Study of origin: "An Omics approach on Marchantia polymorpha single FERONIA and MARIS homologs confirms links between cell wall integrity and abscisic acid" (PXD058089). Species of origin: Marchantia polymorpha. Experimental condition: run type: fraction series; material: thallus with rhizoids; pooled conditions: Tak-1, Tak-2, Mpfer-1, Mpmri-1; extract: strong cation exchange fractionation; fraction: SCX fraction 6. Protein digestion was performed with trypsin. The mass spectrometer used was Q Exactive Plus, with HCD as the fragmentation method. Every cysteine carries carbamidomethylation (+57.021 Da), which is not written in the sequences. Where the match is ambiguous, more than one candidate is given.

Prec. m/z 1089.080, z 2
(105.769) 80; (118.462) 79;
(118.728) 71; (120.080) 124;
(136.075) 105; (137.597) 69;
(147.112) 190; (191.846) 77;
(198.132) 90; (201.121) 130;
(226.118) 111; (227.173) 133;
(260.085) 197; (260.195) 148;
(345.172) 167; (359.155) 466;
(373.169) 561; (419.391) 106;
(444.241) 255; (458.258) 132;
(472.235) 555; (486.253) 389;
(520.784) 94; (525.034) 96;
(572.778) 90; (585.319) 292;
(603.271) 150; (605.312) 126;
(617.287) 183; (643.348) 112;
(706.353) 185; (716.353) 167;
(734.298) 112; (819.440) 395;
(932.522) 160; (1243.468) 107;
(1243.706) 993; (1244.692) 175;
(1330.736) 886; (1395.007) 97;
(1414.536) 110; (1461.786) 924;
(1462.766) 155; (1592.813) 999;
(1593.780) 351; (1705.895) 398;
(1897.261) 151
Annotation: 147.112 (y(1)), 260.195 (y(2)), 605.312 (y(5)), 706.353 (y(6)), 819.440 (y(7)), 932.522 (y(8)), 1243.706 (y(11)), 1330.736 (y(12)), 1461.786 (y(13)), 1592.813 (y(14)), 1705.895 (y(15)), 359.155 (b(4)), 472.235 (b(5)), 585.319 (b(6)), 716.353 (b(7)), 486.253 (y(4)-H2O), 226.118 (b(3)-H2O), 444.241 (a(5)), 227.173 (int II), 260.085 (int SGD), 373.169 (int SGDI)
Plausible peptides:
  VSGDIIMMSPTLIITTDELK 99%
Modified residues: none | Bond coverage: 12 of 19 | Neutral mass: 2176.145 Da